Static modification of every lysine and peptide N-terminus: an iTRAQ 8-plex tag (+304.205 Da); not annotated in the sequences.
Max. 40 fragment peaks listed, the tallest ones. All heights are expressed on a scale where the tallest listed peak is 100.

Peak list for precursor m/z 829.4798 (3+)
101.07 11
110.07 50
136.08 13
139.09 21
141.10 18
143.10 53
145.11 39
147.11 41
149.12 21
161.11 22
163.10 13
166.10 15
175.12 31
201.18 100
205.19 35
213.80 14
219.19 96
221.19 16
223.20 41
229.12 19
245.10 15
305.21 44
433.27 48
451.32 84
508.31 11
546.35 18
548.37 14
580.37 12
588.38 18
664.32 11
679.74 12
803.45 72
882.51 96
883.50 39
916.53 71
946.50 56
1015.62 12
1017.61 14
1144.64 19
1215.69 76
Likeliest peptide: QIQELVEAIVLPM(ox)NHK
Estimated confidence: near certain
Formula: C97[13C]14H188N28[15N]2O31S
Monoisotopic mass: 2485.4188 Da
Mass error: -0.5 ppm
Share of listed intensity explained: 41%
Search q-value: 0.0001
Protein: Proteasome 26S subunit, ATPase 3 (A0A3Q1FJS8)
Organism: Acanthochromis polyacanthus
Order not fixed by the main ion series: Q3-E4, I9-L11, P12-N14
Peak labels:
ion	m/z
y1	451.32
y2	588.38
y5	946.50
b1	433.27
b2	546.35
b4	803.45
b5	916.53
b6	1015.62
b7	1144.64
b8	1215.69
Imm-Q	101.07
Imm-H	110.07
tag ion	305.21

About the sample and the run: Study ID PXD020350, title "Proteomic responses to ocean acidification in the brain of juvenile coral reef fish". Taxon: Acanthochromis polyacanthus. Sample details: material: whole brain; time: juvenile, 5 weeks old; extract: protein, tryptic peptides, SCX fractionated; mixed channels: control and elevated CO2 (short-term, long-term, inter-generational) for sensitive and tolerant parental phenotypes. Proteins were cut into peptides with trypsin. Data were collected on Q Exactive HF.